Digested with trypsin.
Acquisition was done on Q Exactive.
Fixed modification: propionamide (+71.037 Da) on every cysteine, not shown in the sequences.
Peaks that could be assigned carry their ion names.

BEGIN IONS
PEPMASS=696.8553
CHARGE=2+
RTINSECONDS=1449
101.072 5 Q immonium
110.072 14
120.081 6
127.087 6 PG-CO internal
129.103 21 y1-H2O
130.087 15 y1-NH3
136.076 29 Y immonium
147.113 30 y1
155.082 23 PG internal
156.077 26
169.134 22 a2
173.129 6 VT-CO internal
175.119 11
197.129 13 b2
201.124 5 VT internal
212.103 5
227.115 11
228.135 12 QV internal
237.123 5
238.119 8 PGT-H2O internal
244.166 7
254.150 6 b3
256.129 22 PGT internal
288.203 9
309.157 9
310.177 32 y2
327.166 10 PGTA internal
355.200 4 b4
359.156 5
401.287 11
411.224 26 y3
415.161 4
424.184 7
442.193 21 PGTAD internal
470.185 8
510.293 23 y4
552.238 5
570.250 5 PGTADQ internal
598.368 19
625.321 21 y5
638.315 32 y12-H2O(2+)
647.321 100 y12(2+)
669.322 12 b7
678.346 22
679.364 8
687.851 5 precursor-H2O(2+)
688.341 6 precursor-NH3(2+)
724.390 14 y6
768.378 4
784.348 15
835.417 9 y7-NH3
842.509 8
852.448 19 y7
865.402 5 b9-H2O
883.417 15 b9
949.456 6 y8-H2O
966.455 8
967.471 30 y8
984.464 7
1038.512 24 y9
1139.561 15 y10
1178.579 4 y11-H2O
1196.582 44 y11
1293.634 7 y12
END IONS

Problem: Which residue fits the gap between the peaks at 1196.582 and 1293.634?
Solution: A difference of 97.052 is observed; it matches proline (P), residue mass 97.053.

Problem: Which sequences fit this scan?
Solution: VPGTADQVDVTYK
Confidence: 0.99